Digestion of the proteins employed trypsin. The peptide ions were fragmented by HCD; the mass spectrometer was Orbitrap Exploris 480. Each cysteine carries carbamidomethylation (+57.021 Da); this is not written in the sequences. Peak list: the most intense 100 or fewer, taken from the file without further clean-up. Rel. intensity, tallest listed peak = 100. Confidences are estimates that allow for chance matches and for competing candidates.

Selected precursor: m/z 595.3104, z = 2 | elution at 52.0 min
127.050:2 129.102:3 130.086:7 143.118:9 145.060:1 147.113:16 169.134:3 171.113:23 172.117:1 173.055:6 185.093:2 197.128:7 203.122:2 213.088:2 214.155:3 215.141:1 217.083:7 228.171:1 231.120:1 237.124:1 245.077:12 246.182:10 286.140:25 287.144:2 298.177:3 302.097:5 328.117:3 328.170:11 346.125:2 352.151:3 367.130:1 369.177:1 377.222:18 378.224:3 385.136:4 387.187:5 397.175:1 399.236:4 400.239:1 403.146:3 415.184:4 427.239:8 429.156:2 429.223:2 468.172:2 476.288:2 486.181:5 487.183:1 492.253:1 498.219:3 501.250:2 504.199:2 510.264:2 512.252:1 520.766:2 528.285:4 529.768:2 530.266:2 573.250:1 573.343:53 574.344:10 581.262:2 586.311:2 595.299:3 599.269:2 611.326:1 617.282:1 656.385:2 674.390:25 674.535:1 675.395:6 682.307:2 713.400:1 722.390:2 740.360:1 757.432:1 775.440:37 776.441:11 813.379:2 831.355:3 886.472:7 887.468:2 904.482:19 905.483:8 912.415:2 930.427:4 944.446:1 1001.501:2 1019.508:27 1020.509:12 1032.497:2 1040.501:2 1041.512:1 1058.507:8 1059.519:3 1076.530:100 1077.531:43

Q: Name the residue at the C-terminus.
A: It is lysine (K).

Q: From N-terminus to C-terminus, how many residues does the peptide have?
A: Length: 11 residues.

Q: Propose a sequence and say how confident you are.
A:
1) IGDETTPVMVK | almost certain

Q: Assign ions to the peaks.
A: 129.10 y1-H2O+, 130.09 y1-NH3+, 143.12 a2+, 145.06 int GD-CO, 147.11 y1+, 169.13 int PV-CO, 171.11 b2+, 172.12 b2+ M+1, 173.06 int GD, 197.13 int PV, 217.08 int DE-CO, 228.17 y2-H2O+, 245.08 int DE, 246.18 y2+, 286.14 b3+, 287.14 b3+ M+1, 298.18 int TPV, 302.10 int GDE, 328.12 int DET-H2O, 328.17 int PVM, 346.13 int DET, 377.22 y3+, 378.22 y3+ M+1, 387.19 a4+, 397.18 b4-H2O+, 403.15 int GDET, 415.18 b4+, 427.24 int PVMV, 476.29 y4+, 498.22 b5-H2O+, 501.25 y9-H2O++, 510.26 y9++, 529.77 y10-H2O++, 573.34 y5+, 574.34 y5+ M+1, 586.31 prec-H2O++, 599.27 b6-H2O+, 617.28 b6+, 656.39 y6-H2O+, 674.39 y6+, 675.40 y6+ M+1, 757.43 y7-H2O+, 775.44 y7+, 776.44 y7+ M+1, 886.47 y8-H2O+, 887.47 y8-H2O+ M+1, 904.48 y8+, 905.48 y8+ M+1, 944.45 b9+, 1001.50 y9-H2O+, 1019.51 y9+, 1020.51 y9+ M+1, 1076.53 y10+, 1077.53 y10+ M+1